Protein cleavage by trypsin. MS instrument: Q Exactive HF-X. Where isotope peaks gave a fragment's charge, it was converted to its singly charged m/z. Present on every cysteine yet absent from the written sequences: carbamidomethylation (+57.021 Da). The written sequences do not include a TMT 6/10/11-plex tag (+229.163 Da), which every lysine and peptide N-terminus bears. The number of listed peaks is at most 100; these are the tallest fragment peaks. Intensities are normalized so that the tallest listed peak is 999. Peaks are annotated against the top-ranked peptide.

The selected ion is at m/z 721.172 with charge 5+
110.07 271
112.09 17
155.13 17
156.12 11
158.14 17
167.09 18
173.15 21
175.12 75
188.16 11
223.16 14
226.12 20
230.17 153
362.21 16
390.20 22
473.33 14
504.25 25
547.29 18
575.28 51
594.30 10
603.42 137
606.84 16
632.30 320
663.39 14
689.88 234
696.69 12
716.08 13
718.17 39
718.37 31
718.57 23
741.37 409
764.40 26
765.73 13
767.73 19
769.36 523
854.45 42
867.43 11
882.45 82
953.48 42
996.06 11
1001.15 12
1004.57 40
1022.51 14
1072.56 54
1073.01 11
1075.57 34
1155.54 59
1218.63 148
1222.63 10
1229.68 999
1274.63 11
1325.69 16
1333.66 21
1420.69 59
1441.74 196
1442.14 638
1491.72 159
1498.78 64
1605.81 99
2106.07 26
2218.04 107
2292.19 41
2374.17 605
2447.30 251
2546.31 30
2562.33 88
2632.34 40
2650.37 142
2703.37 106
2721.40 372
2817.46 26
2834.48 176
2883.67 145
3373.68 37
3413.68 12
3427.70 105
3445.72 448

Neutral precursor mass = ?
Neutral mass = 5 × (m/z − 1.00728) = 3600.824 Da.

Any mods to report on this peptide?
None to report.

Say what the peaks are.
y1 +R (175.12), y3 +KA (603.42), y7 (1004.57), y9 +PQ (1229.68), y12 +PGD (1498.78), y17 (2447.30), y18 +D (2562.33), b1 +C (390.20), b3 +GG (504.25), b4 +A (575.28), b5 +G (632.30), b6 +H (769.36), b7 +I (882.45), b8 +A (953.48), b10 +SD (1155.54), b26 (3427.70), y9-17^2+ (606.84), y19-17 (2632.34), y20-17 (2703.37), b9-18 (1022.51), a1 (362.21), a4 (547.29), a6 (741.37), a7 (854.45), PQ internal (226.12), Imm-H (110.07), Imm-R-17 (112.09), whole tag (230.17)

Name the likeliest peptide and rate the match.
CGGAGHIASDCKFQRPGDPQSAQDKAR
P(correct): 99%
Next best: none close